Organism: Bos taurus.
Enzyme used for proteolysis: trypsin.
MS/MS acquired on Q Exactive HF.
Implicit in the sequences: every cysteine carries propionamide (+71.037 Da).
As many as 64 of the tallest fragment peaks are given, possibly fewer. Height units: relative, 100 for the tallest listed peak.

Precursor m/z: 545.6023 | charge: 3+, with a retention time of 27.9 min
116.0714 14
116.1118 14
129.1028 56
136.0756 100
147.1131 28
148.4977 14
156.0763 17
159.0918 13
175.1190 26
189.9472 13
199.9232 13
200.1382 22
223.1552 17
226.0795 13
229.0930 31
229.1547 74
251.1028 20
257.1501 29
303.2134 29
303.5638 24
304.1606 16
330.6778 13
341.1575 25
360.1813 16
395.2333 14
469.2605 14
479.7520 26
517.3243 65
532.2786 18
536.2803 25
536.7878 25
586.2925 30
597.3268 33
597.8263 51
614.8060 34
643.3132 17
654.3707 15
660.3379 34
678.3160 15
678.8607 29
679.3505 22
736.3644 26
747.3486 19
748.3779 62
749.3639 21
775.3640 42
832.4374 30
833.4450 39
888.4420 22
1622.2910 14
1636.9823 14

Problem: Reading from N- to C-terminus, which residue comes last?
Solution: Residue: lysine (K).

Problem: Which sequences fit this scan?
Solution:
- YDKGPWLDQNDRK, probability 99%

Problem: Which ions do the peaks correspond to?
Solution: 129.1028 y1-H2O, 136.0756 Imm-Y, 147.1131 y1, 159.0918 Imm-W, 251.1028 a2, 303.2134 y2, 330.6778 y5^2, 341.1575 internal GPW, 532.2786 y4, 586.2925 y9^2, 614.8060 y10^2, 643.3132 y5-NH3, 660.3379 y5, 678.8607 y11^2, 736.3644 y12^2, 747.3486 b6, 775.3640 y6, 888.4420 y7